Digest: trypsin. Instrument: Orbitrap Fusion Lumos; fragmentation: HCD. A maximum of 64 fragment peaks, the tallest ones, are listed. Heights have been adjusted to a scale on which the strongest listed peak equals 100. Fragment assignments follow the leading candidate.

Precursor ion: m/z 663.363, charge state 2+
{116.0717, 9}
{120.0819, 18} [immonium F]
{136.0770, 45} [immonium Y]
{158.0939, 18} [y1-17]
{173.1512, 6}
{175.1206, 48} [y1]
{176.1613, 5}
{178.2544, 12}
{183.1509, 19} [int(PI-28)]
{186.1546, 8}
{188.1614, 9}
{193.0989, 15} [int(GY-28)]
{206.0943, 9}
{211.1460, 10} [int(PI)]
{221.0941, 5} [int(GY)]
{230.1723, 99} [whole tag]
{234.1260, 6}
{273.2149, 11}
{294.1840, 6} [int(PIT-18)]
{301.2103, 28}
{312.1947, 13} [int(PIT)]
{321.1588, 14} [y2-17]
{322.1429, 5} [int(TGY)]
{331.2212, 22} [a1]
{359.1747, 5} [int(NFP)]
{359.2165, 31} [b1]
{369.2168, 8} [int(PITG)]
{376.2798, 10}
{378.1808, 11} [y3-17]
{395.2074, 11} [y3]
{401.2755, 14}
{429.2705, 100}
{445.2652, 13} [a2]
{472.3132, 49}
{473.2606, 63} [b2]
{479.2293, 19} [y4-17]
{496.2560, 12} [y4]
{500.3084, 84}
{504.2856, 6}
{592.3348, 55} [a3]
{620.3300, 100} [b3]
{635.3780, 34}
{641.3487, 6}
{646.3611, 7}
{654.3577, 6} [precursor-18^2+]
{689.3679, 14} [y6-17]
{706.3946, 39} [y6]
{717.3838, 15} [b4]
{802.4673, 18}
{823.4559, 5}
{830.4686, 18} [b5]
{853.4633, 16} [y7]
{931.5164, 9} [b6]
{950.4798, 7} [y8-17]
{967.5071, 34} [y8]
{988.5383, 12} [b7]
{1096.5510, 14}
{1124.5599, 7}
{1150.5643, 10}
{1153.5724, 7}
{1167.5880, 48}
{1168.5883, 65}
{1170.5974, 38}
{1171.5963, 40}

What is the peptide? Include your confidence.
(tmt)-ENFPITGYR
Confidence in the match: 99%
Close rivals: none

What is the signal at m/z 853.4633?
m/z 853.4633, ion y7, the last 7 residues (FPITGYR), charge 1+.

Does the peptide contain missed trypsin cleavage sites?
Zero.

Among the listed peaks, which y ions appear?
y1, y3, y4, y6, y7 and y8.

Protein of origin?
Aspartate ammonia-lyase (Dhaf_4355, B8FVF8), residues 28 to 36.